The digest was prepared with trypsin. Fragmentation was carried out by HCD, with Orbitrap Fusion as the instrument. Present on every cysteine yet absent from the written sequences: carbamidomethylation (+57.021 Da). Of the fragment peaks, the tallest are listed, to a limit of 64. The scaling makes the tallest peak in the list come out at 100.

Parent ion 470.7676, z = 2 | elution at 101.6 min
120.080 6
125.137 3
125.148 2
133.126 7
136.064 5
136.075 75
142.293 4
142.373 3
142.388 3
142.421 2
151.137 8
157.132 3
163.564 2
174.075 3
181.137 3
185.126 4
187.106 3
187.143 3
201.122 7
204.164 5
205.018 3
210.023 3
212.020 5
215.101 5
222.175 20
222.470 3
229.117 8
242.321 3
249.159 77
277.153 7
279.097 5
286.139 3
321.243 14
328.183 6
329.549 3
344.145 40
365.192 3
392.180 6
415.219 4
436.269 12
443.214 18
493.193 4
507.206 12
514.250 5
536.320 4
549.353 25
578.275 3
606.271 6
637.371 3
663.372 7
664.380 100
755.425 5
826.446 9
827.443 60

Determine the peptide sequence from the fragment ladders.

Precursor record: m/z 470.7676 | charge 2+ | neutral mass 939.521 Da.

Here is the y series, read from the C-terminus and starting from water plus a proton (19.018):
y1 151.137: +132.119 = K(+4.03)
y2 222.175: +71.038 = A
y3 321.243: +99.068 = V
y4 436.269: +115.026 = D
y5 549.353: +113.084 = L/I
y6 664.380: +115.027 = D
y7 827.443: +163.063 = Y
The whole peptide (MH+) lies 113.08 above the last y ion, matching L/I

Reading the b ions from the N-terminus, with a proton (1.007) as the start:
b2 277.153: +276.146 = maybe L/I + Y; order not shown
b3 392.180: +115.027 = D

The spectrum matches LYDIDVAK[Label:2H(4)], whose calculated mass is 939.522 Da. The mass differences alone cannot distinguish L from I.

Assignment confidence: 99%
Fragment annotation: 151.137 [y1]; 222.175 [y2]; 321.243 [y3]; 436.269 [y4]; 549.353 [y5]; 664.380 [y6]; 827.443 [y7]; 277.153 [b2]; 392.180 [b3]; 133.126 [y1-H2O]; 204.164 [y2-H2O]; 249.159 [a2]; 187.106 [int. DV-CO]; 201.122 [int. DI-CO]; 215.101 [int. DV]; 229.117 [int. DI]; 279.097 [int. YD]; 286.139 [int. DVA]; 344.145 [int. DID]; 443.214 [int. DIDV]; 507.206 [int. YDID]; 136.075 [imm(Y)]